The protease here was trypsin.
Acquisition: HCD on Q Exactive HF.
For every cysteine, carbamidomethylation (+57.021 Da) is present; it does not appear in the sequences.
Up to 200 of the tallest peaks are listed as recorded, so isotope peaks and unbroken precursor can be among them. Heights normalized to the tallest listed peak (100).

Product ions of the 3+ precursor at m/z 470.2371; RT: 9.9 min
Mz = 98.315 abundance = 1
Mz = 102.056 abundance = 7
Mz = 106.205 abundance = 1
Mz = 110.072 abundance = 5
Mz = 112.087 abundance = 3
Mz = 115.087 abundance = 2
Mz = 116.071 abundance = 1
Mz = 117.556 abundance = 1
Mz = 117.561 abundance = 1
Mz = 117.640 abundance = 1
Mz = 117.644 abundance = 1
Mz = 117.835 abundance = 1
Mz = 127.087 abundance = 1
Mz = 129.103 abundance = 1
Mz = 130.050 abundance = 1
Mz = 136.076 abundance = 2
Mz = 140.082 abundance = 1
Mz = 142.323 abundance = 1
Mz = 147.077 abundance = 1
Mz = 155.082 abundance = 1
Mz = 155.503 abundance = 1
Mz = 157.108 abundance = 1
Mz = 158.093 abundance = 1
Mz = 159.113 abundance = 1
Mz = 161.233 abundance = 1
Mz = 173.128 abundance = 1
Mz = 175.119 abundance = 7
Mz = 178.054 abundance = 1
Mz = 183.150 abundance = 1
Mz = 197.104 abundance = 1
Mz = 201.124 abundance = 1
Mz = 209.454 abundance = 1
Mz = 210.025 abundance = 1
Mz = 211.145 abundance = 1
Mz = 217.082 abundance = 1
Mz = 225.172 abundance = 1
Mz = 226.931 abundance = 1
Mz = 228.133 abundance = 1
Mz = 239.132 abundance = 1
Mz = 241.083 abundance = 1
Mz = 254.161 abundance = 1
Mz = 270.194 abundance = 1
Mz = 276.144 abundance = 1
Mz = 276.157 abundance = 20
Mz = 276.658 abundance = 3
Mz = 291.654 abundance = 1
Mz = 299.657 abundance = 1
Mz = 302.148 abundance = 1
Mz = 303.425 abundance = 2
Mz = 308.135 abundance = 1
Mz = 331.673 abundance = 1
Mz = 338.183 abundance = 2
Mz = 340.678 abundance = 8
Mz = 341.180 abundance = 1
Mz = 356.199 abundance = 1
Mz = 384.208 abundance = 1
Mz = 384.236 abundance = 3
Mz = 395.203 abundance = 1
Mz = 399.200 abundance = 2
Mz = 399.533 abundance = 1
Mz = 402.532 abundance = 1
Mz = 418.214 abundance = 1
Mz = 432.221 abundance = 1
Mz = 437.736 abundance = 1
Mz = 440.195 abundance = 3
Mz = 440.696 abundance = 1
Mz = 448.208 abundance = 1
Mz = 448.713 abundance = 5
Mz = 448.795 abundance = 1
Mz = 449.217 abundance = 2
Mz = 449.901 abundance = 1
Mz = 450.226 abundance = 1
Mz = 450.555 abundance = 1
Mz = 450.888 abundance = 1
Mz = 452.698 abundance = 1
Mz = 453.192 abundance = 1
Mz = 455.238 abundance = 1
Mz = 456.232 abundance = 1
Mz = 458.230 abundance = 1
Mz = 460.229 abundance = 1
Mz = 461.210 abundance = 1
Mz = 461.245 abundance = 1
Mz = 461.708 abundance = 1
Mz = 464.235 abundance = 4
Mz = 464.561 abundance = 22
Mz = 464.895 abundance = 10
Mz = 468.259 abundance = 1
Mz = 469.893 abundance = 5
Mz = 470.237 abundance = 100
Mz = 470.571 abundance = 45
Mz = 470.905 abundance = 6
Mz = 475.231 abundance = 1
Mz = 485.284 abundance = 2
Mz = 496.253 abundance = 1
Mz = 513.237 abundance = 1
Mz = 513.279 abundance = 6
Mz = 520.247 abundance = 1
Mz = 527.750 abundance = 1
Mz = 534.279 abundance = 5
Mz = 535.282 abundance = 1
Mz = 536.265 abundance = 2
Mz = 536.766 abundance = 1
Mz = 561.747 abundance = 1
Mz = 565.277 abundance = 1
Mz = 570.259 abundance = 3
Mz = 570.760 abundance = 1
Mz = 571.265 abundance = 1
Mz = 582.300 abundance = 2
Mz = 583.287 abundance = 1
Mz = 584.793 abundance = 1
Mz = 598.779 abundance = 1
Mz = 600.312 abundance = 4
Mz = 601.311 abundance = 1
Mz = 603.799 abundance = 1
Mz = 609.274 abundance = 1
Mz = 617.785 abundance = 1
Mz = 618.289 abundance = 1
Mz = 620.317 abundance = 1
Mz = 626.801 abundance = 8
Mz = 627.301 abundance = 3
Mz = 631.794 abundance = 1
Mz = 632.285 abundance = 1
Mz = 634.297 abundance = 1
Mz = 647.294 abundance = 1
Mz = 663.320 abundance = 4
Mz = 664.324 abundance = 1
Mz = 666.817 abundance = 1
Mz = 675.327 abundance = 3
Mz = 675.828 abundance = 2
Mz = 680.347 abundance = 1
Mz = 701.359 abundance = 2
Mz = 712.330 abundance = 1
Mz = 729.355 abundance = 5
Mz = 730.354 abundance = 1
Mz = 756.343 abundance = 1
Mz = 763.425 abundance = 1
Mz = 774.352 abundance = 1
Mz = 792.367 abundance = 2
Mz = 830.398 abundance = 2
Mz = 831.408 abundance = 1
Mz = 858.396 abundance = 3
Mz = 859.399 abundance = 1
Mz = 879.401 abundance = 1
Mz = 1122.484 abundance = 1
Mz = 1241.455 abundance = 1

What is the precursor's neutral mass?
The value is 1407.689 Da, the product of (m/z − 1.00728) and 3.

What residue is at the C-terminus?
Residue: arginine (R).

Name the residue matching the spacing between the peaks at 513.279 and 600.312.
The residue matching the gap of 87.033 is serine (S), residue mass 87.032.

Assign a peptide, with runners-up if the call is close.
RLNESEEGRYR
Confidence: almost certain
Lower-ranked matches: nothing close

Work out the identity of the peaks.
102.056 [immonium E] | 112.087 [immonium R-NH3] | 127.087 [b2-NH3(2+)] | 136.076 [immonium Y] | 157.108 [y1-H2O] | 158.093 [y1-NH3] | 175.119 [y1] | 217.082 [ES internal] | 228.133 [LN internal] | 239.132 [y3-NH3(2+)] | 270.194 [b2] | 276.157 [y4(2+)] | 276.658 [y4(2+) M+1] | 291.654 [b5-H2O(2+)] | 331.673 [y5-H2O(2+)] | 338.183 [y2] | 340.678 [y5(2+)] | 341.180 [y5(2+) M+1] | 384.236 [b3] | 448.713 [y7(2+)] | 449.217 [y7(2+) M+1] | 464.235 [parent-H2O(3+)] | 464.561 [parent-NH3(3+)] | 464.895 [parent-NH3(3+) M+1] | 470.237 [parent(3+)] | 470.571 [parent(3+) M+1] | 470.905 [parent(3+) M+2] | 485.284 [a4] | 496.253 [b4-NH3] | 513.237 [y8(2+)] | 513.279 [b4] | 527.750 [b9-NH3(2+)] | 534.279 [y4-NH3] | 535.282 [y4-NH3 M+1] | 536.265 [b9(2+)] | 536.766 [b9(2+) M+1] | 561.747 [y9-NH3(2+)] | 570.259 [y9(2+)] | 570.760 [y9(2+) M+1] | 571.265 [y9(2+) M+2] | 582.300 [b5-H2O] | 583.287 [b5-NH3] | 600.312 [b5] | 601.311 [b5 M+1] | 618.289 [y10-NH3(2+)] | 626.801 [y10(2+)] | 627.301 [y10(2+) M+1] | 663.320 [y5-NH3] | 664.324 [y5-NH3 M+1] | 680.347 [y5] | 701.359 [a6] | 712.330 [b6-NH3] | 729.355 [b6] | 730.354 [b6 M+1] | 792.367 [y6-NH3] | 830.398 [a7] | 831.408 [a7 M+1] | 858.396 [b7] | 859.399 [b7 M+1] | 879.401 [y7-NH3] | 1122.484 [y9-NH3]

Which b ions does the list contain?
b2, b3, b4, b5, b6, b7 and b9.

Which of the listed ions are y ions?
y1, y2, y4, y5, y7, y8, y9 and y10.